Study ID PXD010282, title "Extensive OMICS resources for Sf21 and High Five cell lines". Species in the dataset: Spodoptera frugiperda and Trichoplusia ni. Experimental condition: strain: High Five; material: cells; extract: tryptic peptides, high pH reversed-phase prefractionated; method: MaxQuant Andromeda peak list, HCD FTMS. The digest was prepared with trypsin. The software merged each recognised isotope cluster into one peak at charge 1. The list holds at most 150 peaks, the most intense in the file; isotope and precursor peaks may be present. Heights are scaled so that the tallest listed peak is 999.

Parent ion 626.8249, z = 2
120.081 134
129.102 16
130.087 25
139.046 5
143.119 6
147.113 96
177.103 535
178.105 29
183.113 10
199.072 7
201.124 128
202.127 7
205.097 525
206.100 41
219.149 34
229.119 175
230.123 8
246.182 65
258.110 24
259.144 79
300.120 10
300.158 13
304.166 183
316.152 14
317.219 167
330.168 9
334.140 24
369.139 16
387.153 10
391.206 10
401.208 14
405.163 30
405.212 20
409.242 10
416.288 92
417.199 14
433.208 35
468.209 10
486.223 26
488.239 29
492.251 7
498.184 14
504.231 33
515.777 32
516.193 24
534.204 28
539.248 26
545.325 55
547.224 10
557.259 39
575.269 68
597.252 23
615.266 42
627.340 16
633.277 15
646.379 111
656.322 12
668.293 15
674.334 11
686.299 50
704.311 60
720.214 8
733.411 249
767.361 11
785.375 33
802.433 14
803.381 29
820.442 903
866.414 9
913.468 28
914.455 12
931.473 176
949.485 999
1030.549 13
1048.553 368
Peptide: GFVESSTEVAVK
Confidence: secure, 99%
Other possibilities: none
Modified residues: none
Molecular formula: C55H89N13O20
Precursor mass error: +0.5 ppm
Share of listed intensity explained: 85%
Bond coverage: 10 of 11
Protein match: Uncharacterized protein LOC113498483 isoform X1 (LOC113498483, A0A7E5W108)
Protein positions: 461-472
Organism: Trichoplusia ni
Matched peaks: 147.113 = y1+, 246.182 = y2+, 317.219 = y3+, 416.288 = y4+, 545.325 = y5+, 646.379 = y6+, 733.411 = y7+, 820.442 = y8+, 949.485 = y9+, 1048.553 = y10+, 205.097 = b2+, 304.166 = b3+, 433.208 = b4+, 129.102 = y1-H2O+, 130.087 = y1-NH3+, 802.433 = y8-H2O+, 931.473 = y9-H2O+, 1030.549 = y10-H2O+, 515.777 = y10-H2O++, 177.103 = a2+, 405.212 = a4+, 201.124 = internal VE-CO, 229.119 = internal VE, 300.158 = internal EVA, 316.152 = internal VES, 330.168 = internal TEV, 405.163 = internal ESST, 417.199 = internal STEV, 120.081 = immonium F, 178.105 = a2+ isotope, 202.127 = internal VE-CO isotope, 206.100 = b2+ isotope, 230.123 = internal VE isotope